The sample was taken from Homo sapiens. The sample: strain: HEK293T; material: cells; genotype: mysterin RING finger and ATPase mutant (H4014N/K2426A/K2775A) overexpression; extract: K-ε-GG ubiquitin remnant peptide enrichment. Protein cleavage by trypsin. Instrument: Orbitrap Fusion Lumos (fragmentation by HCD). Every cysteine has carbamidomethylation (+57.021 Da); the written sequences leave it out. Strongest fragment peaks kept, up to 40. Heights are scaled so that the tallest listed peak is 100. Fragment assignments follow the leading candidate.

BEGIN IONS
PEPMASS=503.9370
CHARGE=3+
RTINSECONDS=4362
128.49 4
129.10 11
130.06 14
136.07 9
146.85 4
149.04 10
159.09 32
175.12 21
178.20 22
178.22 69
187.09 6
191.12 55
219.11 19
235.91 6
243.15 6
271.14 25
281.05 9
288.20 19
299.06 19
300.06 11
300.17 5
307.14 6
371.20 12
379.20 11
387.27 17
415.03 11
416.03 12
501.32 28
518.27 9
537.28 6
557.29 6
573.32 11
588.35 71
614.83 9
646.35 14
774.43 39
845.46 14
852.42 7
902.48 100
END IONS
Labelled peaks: 175.12 is y1+ | 288.20 is y2+ | 387.27 is y3+ | 501.32 is y4+ | 588.35 is y5+ | 774.43 is y6+ | 845.46 is y7+ | 902.48 is y8+ | 646.35 is y10++ | 219.11 is b2+ | 379.20 is y6-NH3++ | 191.12 is a2+ | 300.17 is internal-K(gg)G | 371.20 is internal-K(gg)GA | 518.27 is internal-FK(gg)GA | 557.29 is internal-K(gg)GAW | 159.09 is immonium W
Proposed peptides:
* AFFK(gg)GAWSNVLR - 99%
Error: +0.2 ppm | Cleavages seen: 9 of 11 | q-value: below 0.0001 | Observed mass: 1508.789 Da